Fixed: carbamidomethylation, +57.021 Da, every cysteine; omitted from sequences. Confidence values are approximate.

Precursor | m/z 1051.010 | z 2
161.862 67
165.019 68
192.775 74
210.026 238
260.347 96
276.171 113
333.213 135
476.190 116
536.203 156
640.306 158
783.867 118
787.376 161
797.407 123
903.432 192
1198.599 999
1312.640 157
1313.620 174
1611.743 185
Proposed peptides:
1) FKVDGNQNPSNLFCFSVK [0.90]
Modifications: only the fixed ones | Backbone bonds with an ion: 7 of 17 | Taxon: Caenorhabditis elegans
Assigned peaks: 276.171 is b2, 333.213 is y3, 640.306 is y5, 787.376 is y6, 903.432 is b8, 1198.599 is y10, 1312.640 is y11, 1611.743 is y14

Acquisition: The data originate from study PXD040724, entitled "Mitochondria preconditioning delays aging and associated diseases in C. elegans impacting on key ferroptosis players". Material from Caenorhabditis elegans was analysed. The sample: material: whole worms; extract: tryptic digest of worm lysate. Protease: trypsin. The mass spectrometer used for acquisition was Q Exactive.